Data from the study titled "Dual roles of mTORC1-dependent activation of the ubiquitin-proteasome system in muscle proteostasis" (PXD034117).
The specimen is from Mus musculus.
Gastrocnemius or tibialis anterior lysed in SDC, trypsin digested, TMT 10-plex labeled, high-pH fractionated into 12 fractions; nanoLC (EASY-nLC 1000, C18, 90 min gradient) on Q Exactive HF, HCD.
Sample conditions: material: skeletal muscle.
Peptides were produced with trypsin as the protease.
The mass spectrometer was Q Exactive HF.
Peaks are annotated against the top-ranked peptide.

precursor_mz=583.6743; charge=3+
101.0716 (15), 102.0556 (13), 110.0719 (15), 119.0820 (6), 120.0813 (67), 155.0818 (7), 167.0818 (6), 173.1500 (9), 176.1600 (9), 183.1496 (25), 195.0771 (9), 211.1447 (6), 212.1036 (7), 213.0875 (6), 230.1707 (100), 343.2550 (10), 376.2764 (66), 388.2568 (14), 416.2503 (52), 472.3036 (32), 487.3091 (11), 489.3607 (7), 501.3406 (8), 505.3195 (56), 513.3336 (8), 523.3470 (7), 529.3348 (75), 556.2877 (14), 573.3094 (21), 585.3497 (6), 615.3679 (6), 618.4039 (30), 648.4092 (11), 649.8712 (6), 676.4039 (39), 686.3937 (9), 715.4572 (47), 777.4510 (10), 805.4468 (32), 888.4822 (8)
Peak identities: 376.2764 [y1], 505.3195 [y2], 618.4039 [y3], 715.4572 [y4], 416.2503 [b1], 529.3348 [b2], 676.4039 [b3], 805.4468 [b4], 487.3091 [y2-H2O], 888.4822 [b5-H2O], 388.2568 [a1], 501.3406 [a2], 648.4092 [a3], 777.4510 [a4], 183.1496 [internal-PL-CO], 211.1447 [internal-PL], 101.0716 [imm. Q], 102.0556 [imm. E], 120.0813 [imm. F], 230.1707 [cleaved tag]
Candidates:
- (tmt)-WLFETQPLEK(tmt) | very high, 99%
Protein match: Xin actin-binding repeat-containing protein 2 (Xirp2, Q4U4S6) | Neutral mass: 1748.001 Da